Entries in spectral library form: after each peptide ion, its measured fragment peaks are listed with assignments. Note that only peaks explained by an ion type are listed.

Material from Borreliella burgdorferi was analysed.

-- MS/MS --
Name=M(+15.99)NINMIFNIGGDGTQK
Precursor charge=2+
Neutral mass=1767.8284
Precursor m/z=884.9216
mz	norm. int.	assignment
101.071	0.089	imm. Q
120.081	1.000	imm. F
129.102	0.635	y(1)-18
130.086	0.157	y(1)-17
147.113	0.194	y(1)
262.086	0.210	b(2)
375.170	0.181	b(3)
433.242	0.101	y(4)
489.214	0.080	b(4)
605.289	0.099	y(6)
620.253	0.078	b(5)
662.311	0.294	y(7)
775.396	0.102	y(8)
889.440	0.125	y(9)
1036.506	0.266	y(10)
1149.590	0.136	y(11)
1280.624	0.095	y(12)
1394.672	0.162	y(13)
Estimated confidence: confident

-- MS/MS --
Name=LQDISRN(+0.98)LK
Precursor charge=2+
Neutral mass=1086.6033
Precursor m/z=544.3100
mz	norm. int.	assignment
84.045	0.017	imm. Q-17
84.081	0.136	imm. K-17
86.097	1.000	imm. L/I
129.103	0.112	y(1)-18
130.087	0.094	y(1)-17
147.113	0.113	y(1)
375.225	0.016	y(3)
385.220	0.027	internal-RN(+0.98)L
478.763	0.033	y(8)-18^2+
479.259	0.016	y(8)-17^2+
487.768	0.279	y(8)^2+
531.326	0.135	y(4)
535.305	0.019	parent-18^2+
535.798	0.015	parent-17^2+
685.401	0.014	a(6)
713.396	0.041	b(6)
828.423	0.144	b(7)
941.507	0.089	b(8)
956.517	0.069	y(8)-18
957.505	0.085	y(8)-17
974.528	0.673	y(8)
Estimated confidence: confident